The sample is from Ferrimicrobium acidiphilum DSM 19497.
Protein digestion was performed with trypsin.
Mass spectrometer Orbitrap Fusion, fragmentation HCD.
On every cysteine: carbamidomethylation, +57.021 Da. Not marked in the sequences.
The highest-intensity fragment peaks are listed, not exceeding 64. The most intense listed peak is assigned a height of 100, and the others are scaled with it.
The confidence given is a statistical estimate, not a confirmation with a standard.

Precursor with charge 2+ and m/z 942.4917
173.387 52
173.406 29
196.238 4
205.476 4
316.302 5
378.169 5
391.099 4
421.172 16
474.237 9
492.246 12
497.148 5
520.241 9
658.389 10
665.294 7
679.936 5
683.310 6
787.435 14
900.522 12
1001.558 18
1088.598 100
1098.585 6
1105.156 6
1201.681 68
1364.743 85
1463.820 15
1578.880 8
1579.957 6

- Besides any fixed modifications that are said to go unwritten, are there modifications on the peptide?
  None.

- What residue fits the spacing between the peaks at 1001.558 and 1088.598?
  The match is serine (S): gap 87.040, residue mass 87.032.

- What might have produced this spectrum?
  FGTDVYISTLEQLLER [very strong]

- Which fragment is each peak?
  378.169 [internal DVY], 421.172 [b4], 492.246 [a5], 520.241 [b5], 658.389 [y5], 665.294 [b6-18], 683.310 [b6], 787.435 [y6], 900.522 [y7], 1001.558 [y8], 1088.598 [y9], 1201.681 [y10], 1364.743 [y11], 1463.820 [y12]

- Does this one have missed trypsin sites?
  Missed cleavages: none.

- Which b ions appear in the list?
  b4, b5 and b6.